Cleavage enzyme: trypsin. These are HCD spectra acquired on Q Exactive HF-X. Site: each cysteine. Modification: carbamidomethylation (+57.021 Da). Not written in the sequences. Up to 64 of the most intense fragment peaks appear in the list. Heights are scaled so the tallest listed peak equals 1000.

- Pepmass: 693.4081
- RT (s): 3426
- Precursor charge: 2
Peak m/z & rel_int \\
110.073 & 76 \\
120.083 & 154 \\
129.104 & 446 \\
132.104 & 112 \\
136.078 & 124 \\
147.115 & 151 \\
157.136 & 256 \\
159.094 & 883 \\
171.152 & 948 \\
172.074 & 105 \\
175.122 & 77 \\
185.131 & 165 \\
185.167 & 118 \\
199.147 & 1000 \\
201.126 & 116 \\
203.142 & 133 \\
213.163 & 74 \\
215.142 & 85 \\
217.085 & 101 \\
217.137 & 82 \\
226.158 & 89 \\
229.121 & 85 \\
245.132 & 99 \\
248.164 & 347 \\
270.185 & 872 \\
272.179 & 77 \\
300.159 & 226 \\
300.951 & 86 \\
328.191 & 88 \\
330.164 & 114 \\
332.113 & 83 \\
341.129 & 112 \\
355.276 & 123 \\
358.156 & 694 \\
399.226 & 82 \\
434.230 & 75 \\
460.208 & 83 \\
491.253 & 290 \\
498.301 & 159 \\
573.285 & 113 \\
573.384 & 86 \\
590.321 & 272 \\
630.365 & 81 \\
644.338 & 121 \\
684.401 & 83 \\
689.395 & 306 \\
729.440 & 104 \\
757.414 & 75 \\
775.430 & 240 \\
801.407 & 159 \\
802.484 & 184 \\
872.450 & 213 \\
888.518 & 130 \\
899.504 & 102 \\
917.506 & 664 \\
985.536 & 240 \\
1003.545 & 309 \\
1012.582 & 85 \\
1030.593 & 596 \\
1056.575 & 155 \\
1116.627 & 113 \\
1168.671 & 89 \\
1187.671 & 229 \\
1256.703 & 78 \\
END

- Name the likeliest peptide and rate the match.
  VVAIDISDEKLAL
Estimated confidence: very high, 99%
Runners-up: none

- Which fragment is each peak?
  132.104 is y1; 171.152 is a2; 185.131 is y2-H2O; 199.147 is b2; 203.142 is y2; 270.185 is b3; 300.159 is AID internal; 332.113 is SDE internal; 460.208 is SDEK internal; 498.301 is b5; 684.401 is p-H2O 2+; 757.414 is y7-H2O; 775.430 is y7; 888.518 is y8; 985.536 is y9-H2O; 1003.545 is y9; 1116.627 is y10; 1187.671 is y11

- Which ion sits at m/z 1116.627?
  Ion y10 is the peak at m/z 1116.627: the last 10 residues (IDISDEKLAL), charge 1+.